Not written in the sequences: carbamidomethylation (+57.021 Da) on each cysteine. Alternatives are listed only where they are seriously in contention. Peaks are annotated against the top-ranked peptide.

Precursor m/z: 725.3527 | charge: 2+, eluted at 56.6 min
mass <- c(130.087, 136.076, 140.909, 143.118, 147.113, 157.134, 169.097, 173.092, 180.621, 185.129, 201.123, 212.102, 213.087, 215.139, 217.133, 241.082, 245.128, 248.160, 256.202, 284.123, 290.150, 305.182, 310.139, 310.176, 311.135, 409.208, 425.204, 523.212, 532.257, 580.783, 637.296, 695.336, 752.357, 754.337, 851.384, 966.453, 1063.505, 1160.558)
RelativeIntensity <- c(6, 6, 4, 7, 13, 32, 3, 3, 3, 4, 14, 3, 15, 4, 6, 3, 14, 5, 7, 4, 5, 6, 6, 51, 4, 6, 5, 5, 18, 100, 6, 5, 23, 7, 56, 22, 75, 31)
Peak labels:
  130.087 y1-17
  136.076 immonium Y
  147.113 y1
  213.087 int(PD)
  217.133 int(FP-28)
  245.128 int(FP)
  290.150 b3
  310.139 int(PPD)
  310.176 y2
  409.208 int(PPDV)
  425.204 y3
  532.257 y10(2+)
  580.783 y11(2+)
  695.336 y6
  752.357 y7
  966.453 y9
  1063.505 y10
  1160.558 y11
Best match: AAFPPDVGGNVDYK - 99%
PTMs: none; Calculated mass: 1448.6936 Da; Precursor error: -1.9 ppm; Explained intensity: 69%; Neutral mass: 1448.691 Da; Residues whose order the peaks leave open: A1-F3, D6-V7, G9-V11

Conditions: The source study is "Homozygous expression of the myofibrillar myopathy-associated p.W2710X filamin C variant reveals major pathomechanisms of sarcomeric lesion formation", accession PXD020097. The sample was prepared from Mus musculus. Experimental condition: material: soleus muscle fiber sarcoplasm, laser-microdissected; extract: tryptic digest. Cleaved with trypsin. The experiment used Q Exactive as its mass spectrometer.